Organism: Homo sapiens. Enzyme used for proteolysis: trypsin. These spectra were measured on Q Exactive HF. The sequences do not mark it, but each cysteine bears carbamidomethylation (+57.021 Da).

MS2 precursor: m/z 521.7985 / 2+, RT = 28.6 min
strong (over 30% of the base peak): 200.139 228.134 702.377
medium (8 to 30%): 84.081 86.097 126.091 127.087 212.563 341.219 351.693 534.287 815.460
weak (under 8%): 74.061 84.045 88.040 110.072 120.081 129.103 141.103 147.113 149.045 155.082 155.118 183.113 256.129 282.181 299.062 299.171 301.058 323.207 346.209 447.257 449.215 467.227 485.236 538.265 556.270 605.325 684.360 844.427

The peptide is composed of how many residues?
It has 11 residues.

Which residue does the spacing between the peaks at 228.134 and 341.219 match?
The gap comes to 113.085. The residue that fits is leucine or isoleucine (L/I), residue mass 113.084.

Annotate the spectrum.
y1 = 147.113; y4 = 346.209; y5 = 447.257; y6 = 534.287; y7 = 605.325; y8 = 702.377; y8(2+) = 351.693; y9 = 815.460; b2 = 228.134; b3 = 341.219; y1-H2O = 129.103; y8-H2O = 684.360; b3-H2O = 323.207; a2 = 200.139; int. PAS = 256.129; int. IPA = 282.181; int. PASTGA = 485.236; immonium T = 74.061; immonium K-NH3 = 84.081; immonium L/I = 86.097

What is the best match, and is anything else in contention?
  NIIPASTGAAK 0.99

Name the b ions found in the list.
b2 and b3.

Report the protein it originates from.
Glyceraldehyde-3-phosphate dehydrogenase (GAPDH, P04406), residues 205 to 215 (other genes whose proteins hold it: 1).